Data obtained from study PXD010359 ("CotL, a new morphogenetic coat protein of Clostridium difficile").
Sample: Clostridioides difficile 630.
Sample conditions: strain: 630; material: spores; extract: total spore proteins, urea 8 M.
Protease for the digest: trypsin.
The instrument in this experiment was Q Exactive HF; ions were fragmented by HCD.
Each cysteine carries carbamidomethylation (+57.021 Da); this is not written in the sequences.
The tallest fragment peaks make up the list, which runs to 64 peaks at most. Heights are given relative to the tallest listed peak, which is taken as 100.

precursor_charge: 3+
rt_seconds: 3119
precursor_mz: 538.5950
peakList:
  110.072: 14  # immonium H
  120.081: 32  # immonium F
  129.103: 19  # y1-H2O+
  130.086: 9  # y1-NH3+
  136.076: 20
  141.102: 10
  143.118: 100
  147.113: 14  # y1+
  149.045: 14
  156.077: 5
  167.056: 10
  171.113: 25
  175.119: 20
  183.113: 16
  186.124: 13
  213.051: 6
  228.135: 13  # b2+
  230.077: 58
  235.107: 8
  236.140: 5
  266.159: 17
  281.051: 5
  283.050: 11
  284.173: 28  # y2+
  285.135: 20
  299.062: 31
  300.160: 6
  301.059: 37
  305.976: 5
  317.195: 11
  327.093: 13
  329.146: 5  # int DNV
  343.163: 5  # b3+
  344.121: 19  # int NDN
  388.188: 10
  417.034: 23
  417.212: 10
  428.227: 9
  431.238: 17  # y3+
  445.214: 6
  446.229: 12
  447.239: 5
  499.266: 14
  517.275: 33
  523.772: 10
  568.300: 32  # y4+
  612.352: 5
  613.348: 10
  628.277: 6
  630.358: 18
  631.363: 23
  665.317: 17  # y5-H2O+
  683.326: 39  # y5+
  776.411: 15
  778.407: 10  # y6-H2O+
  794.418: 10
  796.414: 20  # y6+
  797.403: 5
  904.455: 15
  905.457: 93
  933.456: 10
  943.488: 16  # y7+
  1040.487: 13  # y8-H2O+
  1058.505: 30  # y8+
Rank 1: INDNVDFLDHFHK (99%)
Chemical formula: C73H104N20O22
Monoisotopic mass: 1612.7634 Da
Precursor error: -0.1 ppm
Matched intensity: 31%
Backbone bonds with an ion: 10 of 12
Protein: YmaF family (CD630_36200, Q181M3)
Protein's organism: Clostridioides difficile
Neutral mass: 1612.763 Da
Order not shown by the fragments: I1-N2, N4-V5